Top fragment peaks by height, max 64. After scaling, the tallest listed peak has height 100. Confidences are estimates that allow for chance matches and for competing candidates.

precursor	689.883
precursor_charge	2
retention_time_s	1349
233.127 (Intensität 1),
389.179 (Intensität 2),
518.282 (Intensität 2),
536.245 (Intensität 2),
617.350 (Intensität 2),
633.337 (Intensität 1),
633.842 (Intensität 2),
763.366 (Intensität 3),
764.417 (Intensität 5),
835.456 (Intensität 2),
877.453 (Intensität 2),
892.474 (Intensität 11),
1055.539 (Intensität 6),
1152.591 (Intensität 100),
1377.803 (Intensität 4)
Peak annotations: y10+ at 1152.591, y8+ at 892.474, y9+ at 1055.539, y6+ at 764.417, y7+ at 835.456, y4+ at 518.282, int PYGA at 389.179, y11++ iso1 at 633.842, y5+ at 617.350, y11++ at 633.337
Sequences that fit:
1. LLPYGAFVELEK 99%
Modified residues: none; Elemental formula: C67H103N13O18; Calculated monoisotopic mass: 1377.7544 Da; Matched intensity: 92%; Bonds covered: 8 of 11; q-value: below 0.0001; Protein's organism: Akkermansia muciniphila; Precursor neutral mass: 1377.751 Da

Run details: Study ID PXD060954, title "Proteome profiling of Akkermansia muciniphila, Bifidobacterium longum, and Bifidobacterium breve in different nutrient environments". Sample source (organism): Akkermansia muciniphila ATCC BAA-835. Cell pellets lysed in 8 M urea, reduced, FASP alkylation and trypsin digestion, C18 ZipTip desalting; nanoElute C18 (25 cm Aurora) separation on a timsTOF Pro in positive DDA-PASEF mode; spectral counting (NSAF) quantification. Recorded for this sample: strain: ATCC BAA-835; treatment: monoculture; medium: BHI base medium; material: cell pellet; time: 24 h. Protease: trypsin. Spectra from timsTOF Pro.